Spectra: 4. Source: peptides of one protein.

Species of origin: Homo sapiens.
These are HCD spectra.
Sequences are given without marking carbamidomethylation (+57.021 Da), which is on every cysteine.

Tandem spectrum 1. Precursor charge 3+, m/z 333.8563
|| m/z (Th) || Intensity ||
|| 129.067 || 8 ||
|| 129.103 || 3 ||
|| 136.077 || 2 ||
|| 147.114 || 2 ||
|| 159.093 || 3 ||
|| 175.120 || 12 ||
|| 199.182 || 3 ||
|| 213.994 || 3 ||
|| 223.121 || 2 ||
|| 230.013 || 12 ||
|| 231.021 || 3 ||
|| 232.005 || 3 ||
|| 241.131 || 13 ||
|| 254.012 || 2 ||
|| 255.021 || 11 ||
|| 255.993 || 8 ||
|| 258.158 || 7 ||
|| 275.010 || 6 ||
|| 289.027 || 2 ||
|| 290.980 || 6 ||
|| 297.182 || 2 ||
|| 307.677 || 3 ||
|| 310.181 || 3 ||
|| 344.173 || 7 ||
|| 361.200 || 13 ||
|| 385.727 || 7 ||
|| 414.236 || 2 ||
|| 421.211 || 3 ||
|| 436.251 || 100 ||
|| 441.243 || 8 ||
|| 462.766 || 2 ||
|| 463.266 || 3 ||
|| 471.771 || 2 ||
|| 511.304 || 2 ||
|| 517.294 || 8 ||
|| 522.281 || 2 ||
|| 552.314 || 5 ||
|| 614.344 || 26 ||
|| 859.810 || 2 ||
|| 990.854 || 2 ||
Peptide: GATRPGVWR
Reliability: very high, 99%
Labelled peaks: 436.251 [y7^2], 614.344 [y5], 361.200 [y2], 175.120 [y1], 517.294 [y4], 129.067 [b2], 385.727 [y6^2], 258.158 [int TR], 344.173 [y2-NH3], 307.677 [y5^2], 159.093 [Imm-W], 522.281 [b6-H2O], 471.771 [y8^2], 462.766 [y8-H2O^2]

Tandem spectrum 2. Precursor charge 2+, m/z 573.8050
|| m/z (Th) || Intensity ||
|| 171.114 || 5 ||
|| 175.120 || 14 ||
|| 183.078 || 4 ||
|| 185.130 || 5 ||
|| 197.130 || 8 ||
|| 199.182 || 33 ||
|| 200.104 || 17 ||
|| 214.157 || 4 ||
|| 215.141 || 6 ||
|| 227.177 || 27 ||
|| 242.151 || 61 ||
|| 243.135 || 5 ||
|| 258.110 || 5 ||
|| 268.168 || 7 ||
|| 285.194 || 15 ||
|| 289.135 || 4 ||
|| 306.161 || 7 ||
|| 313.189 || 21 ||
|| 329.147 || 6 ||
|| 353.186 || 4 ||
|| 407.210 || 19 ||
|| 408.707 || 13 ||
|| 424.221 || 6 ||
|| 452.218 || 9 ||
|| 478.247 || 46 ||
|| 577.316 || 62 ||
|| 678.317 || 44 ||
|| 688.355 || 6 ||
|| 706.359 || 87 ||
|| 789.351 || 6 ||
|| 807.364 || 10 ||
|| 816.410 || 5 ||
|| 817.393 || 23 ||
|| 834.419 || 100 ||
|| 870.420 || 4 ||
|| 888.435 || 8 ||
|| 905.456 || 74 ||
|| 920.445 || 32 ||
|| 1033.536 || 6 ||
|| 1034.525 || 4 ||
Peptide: AGLAQEVATMR
Reliability: very high, 99%
Labelled peaks: 834.419 [y7], 706.359 [y6], 905.456 [y8], 577.316 [y5], 242.151 [b3], 478.247 [y4], 817.393 [y7-NH3], 313.189 [b4], 407.210 [y3], 200.104 [int AQ], 285.194 [a4], 175.120 [y1], 408.707 [y7-H2O^2], 888.435 [y8-NH3], 306.161 [y2], 424.221 [b5-NH3], 329.147 [int AQE], 688.355 [y6-H2O], 185.130 [int LA], 171.114 [int GL], 816.410 [y7-H2O], 258.110 [int QE], 214.157 [a3], 289.135 [y2-NH3]

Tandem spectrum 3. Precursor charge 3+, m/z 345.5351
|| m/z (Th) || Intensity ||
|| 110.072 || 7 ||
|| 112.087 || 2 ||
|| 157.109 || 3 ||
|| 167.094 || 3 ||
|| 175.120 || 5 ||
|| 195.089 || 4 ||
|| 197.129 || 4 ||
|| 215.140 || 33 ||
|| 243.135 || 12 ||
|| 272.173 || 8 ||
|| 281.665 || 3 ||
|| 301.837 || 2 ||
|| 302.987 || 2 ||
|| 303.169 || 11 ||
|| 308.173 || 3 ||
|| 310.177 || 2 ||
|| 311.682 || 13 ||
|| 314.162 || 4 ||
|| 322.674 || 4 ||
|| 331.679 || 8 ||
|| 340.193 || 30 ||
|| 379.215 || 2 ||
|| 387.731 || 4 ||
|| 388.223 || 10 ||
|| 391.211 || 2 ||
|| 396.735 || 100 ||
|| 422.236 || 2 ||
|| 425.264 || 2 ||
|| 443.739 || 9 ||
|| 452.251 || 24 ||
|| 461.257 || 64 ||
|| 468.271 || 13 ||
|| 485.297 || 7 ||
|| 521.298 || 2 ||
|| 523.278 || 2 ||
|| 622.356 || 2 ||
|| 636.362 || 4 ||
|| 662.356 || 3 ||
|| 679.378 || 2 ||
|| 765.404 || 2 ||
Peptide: LELGHGRPR
Reliability: very high, 99%
Labelled peaks: 396.735 [y7^2], 461.257 [y8^2], 215.140 [a2], 340.193 [y6^2], 452.251 [y8-H2O^2], 468.271 [y4-NH3], 311.682 [y5^2], 243.135 [b2], 303.169 [y5-NH3^2], 388.223 [y7-NH3^2], 331.679 [y6-NH3^2], 272.173 [y2], 110.072 [Imm-H], 485.297 [y4], 175.120 [y1], 195.089 [int GH], 662.356 [y6-NH3], 167.094 [int GH-CO], 308.173 [int LGH], 157.109 [y1-H2O], 679.378 [y6], 622.356 [y5], 112.087 [Imm-R-NH3]

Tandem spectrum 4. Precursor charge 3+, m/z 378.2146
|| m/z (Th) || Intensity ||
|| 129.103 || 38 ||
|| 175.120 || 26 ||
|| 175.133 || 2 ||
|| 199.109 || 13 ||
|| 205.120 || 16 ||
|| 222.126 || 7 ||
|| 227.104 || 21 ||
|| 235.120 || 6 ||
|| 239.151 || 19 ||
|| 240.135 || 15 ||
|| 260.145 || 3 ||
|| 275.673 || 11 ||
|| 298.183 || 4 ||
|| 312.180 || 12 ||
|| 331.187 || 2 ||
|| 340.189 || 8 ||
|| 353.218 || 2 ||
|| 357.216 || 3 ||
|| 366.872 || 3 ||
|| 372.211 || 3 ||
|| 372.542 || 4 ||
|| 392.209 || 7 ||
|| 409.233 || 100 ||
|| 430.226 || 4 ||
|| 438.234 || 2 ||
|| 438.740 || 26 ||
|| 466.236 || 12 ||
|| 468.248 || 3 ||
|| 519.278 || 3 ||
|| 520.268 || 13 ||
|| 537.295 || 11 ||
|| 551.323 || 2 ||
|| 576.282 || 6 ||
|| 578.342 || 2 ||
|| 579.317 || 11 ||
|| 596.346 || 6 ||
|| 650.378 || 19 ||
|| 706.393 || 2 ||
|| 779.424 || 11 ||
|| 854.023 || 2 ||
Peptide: QKPELQPHR
Reliability: very high, 99%
Labelled peaks: 409.233 [y3], 438.740 [y7^2], 175.120 [y1], 227.104 [int PE], 650.378 [y5], 239.151 [b2-H2O], 205.120 [y3^2], 240.135 [b2-NH3], 520.268 [y4-NH3], 199.109 [int PE-CO], 466.236 [b4-NH3], 312.180 [y2], 537.295 [y4], 579.317 [b5-NH3], 779.424 [y6], 340.189 [int PEL], 392.209 [y3-NH3], 235.120 [int PH], 596.346 [b5], 430.226 [y7-NH3^2], 372.542 [precursor-NH3^3], 468.248 [int PELQ], 519.278 [y4-H2O], 372.211 [precursor-H2O^3], 706.393 [b6-H2O]

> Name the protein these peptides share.
Protein KRBA1 (KRBA1, A5PL33).

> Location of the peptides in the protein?
QKPELQPHR (421-429), GATRPGVWR (591-599), LELGHGRPR (740-748), AGLAQEVATMR (822-832).

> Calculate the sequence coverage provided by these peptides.
Residues covered: 38; residues in the protein: 1030; coverage: 4%.